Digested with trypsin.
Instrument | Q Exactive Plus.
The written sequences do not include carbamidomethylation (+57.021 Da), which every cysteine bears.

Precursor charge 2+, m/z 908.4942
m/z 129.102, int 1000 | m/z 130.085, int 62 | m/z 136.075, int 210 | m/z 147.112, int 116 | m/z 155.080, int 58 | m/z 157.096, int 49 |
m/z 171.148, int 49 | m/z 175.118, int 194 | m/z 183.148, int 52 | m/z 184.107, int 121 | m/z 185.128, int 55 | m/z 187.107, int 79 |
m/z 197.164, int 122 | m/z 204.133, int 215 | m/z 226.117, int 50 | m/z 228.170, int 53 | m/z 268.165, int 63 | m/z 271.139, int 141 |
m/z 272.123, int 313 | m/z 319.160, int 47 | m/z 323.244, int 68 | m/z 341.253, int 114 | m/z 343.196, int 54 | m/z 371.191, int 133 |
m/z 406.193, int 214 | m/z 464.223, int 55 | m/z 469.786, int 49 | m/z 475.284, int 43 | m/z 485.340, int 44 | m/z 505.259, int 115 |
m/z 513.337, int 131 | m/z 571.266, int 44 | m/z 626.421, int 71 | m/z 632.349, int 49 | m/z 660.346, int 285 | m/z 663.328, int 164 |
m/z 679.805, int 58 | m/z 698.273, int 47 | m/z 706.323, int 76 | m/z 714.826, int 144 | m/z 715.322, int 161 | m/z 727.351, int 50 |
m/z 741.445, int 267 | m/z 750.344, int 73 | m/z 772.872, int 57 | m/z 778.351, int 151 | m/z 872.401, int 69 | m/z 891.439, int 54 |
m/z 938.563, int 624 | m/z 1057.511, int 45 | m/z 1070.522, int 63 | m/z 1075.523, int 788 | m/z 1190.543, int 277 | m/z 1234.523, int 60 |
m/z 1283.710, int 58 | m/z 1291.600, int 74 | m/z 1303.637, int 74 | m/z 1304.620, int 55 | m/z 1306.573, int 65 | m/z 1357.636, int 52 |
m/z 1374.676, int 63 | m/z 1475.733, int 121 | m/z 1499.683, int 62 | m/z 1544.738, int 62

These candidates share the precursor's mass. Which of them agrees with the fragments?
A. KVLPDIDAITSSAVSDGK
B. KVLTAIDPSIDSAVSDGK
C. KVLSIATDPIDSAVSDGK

Answer B: KVLTAIDPSIDSAVSDGK. Number of matched b and y ions: 9 for A, 17 for B and 11 for C.

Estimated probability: 90%
Interpreted peaks:
- 129.102: y1-H2O
- 130.085: y1-NH3
- 147.112: y1
- 187.107: y2-NH3
- 204.133: y2
- 228.170: b2
- 319.160: y3
- 323.244: b3-H2O
- 341.253: b3
- 406.193: y4
- 485.340: a5
- 505.259: y5
- 513.337: b5
- 571.266: internal PSIDSA
- 626.421: b6
- 663.328: y7
- 741.445: b7
- 778.351: y8
- 891.439: y9
- 1057.511: y11-H2O
- 1075.523: y11
- 1190.543: y12
- 1303.637: y13
- 1357.636: y14-NH3
- 1374.676: y14